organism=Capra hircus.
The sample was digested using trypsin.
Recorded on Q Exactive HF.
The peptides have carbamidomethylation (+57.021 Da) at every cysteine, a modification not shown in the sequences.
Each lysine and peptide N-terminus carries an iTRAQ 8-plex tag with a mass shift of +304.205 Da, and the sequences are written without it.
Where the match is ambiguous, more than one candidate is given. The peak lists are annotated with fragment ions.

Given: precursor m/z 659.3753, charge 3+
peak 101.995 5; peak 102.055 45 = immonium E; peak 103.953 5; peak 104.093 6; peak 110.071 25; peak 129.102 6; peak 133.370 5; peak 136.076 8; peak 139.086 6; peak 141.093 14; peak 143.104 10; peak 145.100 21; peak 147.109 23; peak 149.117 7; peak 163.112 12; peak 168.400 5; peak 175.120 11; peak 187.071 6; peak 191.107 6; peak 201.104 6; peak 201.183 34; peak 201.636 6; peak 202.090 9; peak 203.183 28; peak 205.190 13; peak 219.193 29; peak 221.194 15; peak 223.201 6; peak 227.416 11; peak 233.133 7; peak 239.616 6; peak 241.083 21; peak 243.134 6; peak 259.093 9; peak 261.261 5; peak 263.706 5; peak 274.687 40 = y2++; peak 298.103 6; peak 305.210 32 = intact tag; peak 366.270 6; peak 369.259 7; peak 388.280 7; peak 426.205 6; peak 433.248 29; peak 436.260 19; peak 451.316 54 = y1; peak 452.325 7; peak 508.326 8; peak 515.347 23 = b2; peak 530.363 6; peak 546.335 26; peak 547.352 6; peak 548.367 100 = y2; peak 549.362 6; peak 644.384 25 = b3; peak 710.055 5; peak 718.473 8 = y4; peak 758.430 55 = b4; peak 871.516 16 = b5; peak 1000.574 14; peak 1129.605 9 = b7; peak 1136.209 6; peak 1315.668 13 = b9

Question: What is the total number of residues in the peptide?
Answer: A total of 12 residues.

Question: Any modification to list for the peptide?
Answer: Negative.

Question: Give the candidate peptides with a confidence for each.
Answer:
  PLENLEEEGLPK (prob. 99%)

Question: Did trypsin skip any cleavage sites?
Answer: Zero missed sites.